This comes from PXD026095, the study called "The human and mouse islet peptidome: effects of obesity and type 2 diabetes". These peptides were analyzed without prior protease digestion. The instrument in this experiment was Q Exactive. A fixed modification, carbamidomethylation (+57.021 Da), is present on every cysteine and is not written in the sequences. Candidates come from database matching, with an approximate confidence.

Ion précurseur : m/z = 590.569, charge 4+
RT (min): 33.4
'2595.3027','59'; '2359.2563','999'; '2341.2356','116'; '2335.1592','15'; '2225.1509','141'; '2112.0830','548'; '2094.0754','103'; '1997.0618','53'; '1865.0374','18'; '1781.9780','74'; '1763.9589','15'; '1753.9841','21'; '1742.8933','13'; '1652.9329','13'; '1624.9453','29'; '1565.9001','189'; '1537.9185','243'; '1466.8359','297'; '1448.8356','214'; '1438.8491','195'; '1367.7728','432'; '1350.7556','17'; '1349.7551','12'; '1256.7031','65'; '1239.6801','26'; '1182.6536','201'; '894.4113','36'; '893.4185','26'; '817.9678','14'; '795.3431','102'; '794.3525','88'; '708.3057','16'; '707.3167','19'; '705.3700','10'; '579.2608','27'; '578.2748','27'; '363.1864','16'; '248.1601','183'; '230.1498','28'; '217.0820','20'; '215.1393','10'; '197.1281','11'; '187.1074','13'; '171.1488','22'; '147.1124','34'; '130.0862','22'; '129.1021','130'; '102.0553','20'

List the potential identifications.
[Gln->pyro-Glu]-QKTTTRRIVDGKVVSETNDTK
Confidence: near certain, 99%

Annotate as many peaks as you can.
102.0553 [imm. E]; 129.1021 [y1-H2O]; 130.0862 [y1-NH3]; 147.1124 [y1]; 187.1074 [int VS]; 217.0820 [int SE]; 230.1498 [y2-H2O]; 248.1601 [y2]; 363.1864 [y3]; 578.2748 [y5]; 707.3167 [y6]; 794.3525 [y7]; 817.9678 [b15-H2O^2]; 893.4185 [y8]; 1182.6536 [b10]; 1239.6801 [b11]; 1349.7551 [b12-H2O]; 1350.7556 [b12-NH3]; 1367.7728 [b12]; 1438.8491 [a13]; 1448.8356 [b13-H2O]; 1466.8359 [b13]; 1537.9185 [a14]; 1565.9001 [b14]; 1624.9453 [a15]; 1652.9329 [b15]; 1753.9841 [a16]; 1763.9589 [b16-H2O]; 1781.9780 [b16]; 1865.0374 [b17-H2O]; 1997.0618 [b18]; 2094.0754 [b19-H2O]; 2112.0830 [b19]; 2359.2563 [precursor]

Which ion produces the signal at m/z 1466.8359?
The annotation at m/z 1466.8359 is b13, which stands for the first 13 residues (QKTTTRRIVDGKV), charge 1+.

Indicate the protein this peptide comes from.
Keratin, type I cytoskeletal 18 (KRT18, P05783, Homo sapiens), residues 406 to 426.

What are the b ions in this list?
b10, b11, b12, b13, b14, b15, b16, b18 and b19.

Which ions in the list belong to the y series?
y1, y2, y3, y5, y6, y7 and y8.